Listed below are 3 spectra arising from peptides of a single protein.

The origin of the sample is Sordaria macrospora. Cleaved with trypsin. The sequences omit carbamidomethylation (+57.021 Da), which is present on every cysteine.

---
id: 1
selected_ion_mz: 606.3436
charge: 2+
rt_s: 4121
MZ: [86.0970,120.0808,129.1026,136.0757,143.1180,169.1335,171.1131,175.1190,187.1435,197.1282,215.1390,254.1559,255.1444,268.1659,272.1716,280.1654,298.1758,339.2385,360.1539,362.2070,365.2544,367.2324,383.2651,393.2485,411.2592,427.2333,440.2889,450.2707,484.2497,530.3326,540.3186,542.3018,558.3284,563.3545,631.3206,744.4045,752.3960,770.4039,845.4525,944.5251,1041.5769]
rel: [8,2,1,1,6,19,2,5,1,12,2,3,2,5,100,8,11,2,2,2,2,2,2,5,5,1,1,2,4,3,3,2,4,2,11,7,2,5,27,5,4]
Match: GLPVTIFPDPR (99%)
Labelled peaks:
m/z 272.1716: y2
m/z 845.4525: y7
m/z 169.1335: internal PV-CO
m/z 197.1282: internal PV
m/z 631.3206: y5
m/z 298.1758: internal PVT
m/z 280.1654: internal PVT-H2O
m/z 86.0970: imm(L/I)
m/z 744.4045: y6
m/z 143.1180: a2
m/z 411.2592: internal LPVT
m/z 268.1659: b3
m/z 175.1190: y1
m/z 944.5251: y8
m/z 558.3284: internal PVTIF
m/z 484.2497: y4
m/z 1041.5769: y9
m/z 367.2324: b4
m/z 215.1390: internal TI
m/z 255.1444: y2-NH3
m/z 120.0808: imm(F)
m/z 563.3545: b6-H2O
m/z 171.1131: b2
m/z 339.2385: a4
m/z 362.2070: internal TIF
m/z 360.1539: internal FPD
m/z 450.2707: b5-H2O
m/z 187.1435: internal TI-CO

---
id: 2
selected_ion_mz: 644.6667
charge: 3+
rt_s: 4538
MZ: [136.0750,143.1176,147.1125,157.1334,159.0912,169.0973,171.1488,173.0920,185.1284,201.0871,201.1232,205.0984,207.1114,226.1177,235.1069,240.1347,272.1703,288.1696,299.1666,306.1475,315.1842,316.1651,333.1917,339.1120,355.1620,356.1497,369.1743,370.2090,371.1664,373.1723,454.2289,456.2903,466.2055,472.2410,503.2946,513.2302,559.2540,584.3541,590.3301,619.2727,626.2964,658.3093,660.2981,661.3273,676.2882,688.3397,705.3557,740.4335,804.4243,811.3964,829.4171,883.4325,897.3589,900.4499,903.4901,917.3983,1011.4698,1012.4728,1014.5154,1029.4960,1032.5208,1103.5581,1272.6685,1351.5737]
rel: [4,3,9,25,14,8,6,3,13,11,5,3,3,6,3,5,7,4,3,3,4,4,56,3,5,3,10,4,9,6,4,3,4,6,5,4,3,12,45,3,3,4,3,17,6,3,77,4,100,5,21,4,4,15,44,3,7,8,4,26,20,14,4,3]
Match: AIGQFGSPAAEVVDSGIWK (99%)
Labelled peaks:
m/z 804.4243: y7
m/z 705.3557: y6
m/z 333.1917: y2
m/z 590.3301: y5
m/z 903.4901: y8
m/z 1029.4960: b11
m/z 157.1334: a2
m/z 829.4171: b9
m/z 1032.5208: y9
m/z 661.3273: b7
m/z 900.4499: b10
m/z 159.0912: imm(W)
m/z 1103.5581: y10
m/z 185.1284: b2
m/z 201.0871: internal AE
m/z 369.1743: internal PAAE
m/z 147.1125: y1
m/z 169.0973: internal PA
m/z 1012.4728: b11-NH3
m/z 1011.4698: b11-H2O
m/z 373.1723: internal DSGI
m/z 240.1347: internal PAA
m/z 811.3964: b9-H2O
m/z 503.2946: y4
m/z 883.4325: b10-NH3
m/z 1014.5154: y9-H2O
m/z 370.2090: b4
m/z 316.1651: y2-NH3
m/z 173.0920: internal AE-CO
m/z 205.0984: internal FG

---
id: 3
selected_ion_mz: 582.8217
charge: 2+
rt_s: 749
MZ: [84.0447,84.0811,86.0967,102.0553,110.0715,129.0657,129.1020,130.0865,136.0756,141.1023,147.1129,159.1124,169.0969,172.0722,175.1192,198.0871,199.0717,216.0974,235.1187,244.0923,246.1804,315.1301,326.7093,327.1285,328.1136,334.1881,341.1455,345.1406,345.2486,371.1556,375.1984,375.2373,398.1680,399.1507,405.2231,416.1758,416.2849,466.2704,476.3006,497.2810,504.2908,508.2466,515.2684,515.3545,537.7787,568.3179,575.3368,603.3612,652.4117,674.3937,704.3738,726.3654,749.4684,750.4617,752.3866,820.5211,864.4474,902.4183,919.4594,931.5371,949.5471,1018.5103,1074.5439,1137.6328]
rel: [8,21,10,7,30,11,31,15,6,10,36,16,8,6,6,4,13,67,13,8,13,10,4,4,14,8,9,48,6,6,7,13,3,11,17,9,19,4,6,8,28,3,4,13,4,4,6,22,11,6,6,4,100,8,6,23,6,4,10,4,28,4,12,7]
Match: TNEAPHVAVVK (99%)
Labelled peaks:
m/z 749.4684: y7
m/z 216.0974: b2
m/z 345.1406: b3
m/z 147.1129: y1
m/z 129.1020: y1-H2O
m/z 110.0715: imm(H)
m/z 949.5471: y9
m/z 504.2908: internal PHVAV
m/z 603.3612: internal PHVAVV
m/z 84.0811: imm(K-NH3)
m/z 416.2849: y4
m/z 405.2231: internal APHV
m/z 130.0865: y1-NH3
m/z 328.1136: b3-NH3
m/z 199.0717: b2-NH3
m/z 375.2373: y7++
m/z 235.1187: internal PH
m/z 246.1804: y2
m/z 515.3545: y5
m/z 652.4117: y6
m/z 399.1507: b4-NH3
m/z 919.4594: b9
m/z 141.1023: internal AP-CO
m/z 315.1301: internal NEA
m/z 416.1758: b4
m/z 169.0969: internal AP
m/z 334.1881: internal PHV
m/z 244.0923: internal NE
m/z 84.0447: imm(E-H2O)
m/z 102.0553: imm(E)
m/z 345.2486: y3
m/z 198.0871: b2-H2O
m/z 327.1285: b3-H2O
m/z 326.7093: y6++
m/z 931.5371: y9-H2O
m/z 466.2704: y9-H2O++
m/z 398.1680: b4-H2O

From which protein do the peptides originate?
Amino-acid acetyltransferase, mitochondrial (SMACR_00870, A0A8S9A559).

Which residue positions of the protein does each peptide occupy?
TNEAPHVAVVK (149-159), AIGQFGSPAAEVVDSGIWK (219-237), GLPVTIFPDPR (494-504).

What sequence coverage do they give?
41 of its 692 residues (6%).